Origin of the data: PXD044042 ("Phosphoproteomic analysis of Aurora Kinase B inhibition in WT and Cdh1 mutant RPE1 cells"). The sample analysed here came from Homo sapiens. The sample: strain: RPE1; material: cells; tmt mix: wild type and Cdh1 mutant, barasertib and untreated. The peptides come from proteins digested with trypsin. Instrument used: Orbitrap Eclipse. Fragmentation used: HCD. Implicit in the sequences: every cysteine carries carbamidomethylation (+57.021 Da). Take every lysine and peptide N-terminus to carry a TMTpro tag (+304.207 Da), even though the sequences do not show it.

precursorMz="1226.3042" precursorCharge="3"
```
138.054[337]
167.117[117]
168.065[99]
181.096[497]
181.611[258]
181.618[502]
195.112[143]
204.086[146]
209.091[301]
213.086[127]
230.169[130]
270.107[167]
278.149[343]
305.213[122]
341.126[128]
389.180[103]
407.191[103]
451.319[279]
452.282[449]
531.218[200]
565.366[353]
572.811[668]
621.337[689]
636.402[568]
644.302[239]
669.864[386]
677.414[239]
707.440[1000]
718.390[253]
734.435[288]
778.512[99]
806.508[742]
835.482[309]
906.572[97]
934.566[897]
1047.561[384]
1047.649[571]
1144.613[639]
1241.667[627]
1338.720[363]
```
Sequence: FLAAVQLPDGFNLLCPT(+79.97)PPPPPDTGPEK (99%)
Modifications: phosphorylation on T17
Molecular formula: C154[13C]14H261N34[15N]4O49PS
Calculated mass: 3675.8909 Da
Precursor error: -0.0 ppm
Measured neutral mass: 3675.891 Da
Stretches of unproven order: P8-T17, P22-D23, P26-E27
Peak assignments: PP-CO internal at 167.117 | PP internal at 195.112 | PD internal at 213.086 | PDG internal at 270.107 | cleaved tag at 305.213 | PPPD internal at 407.191 | y_1 at 451.319 | b_1 at 452.282 | PDGFN internal at 531.218 | b_2 at 565.366 | y_8²⁺ at 572.811 | y_9²⁺ at 621.337 | b_3 at 636.402 | PDGFNL internal at 644.302 | y_10²⁺ at 669.864 | y_3 at 677.414 | b_4 at 707.440 | y_11²⁺ at 718.390 | y_4 at 734.435 | a_5 at 778.512 | b_5 at 806.508 | y_5 at 835.482 | a_6 at 906.572 | b_6 at 934.566 | y_7 at 1047.561 | b_7 at 1047.649 | y_8 at 1144.613 | y_9 at 1241.667 | y_10 at 1338.720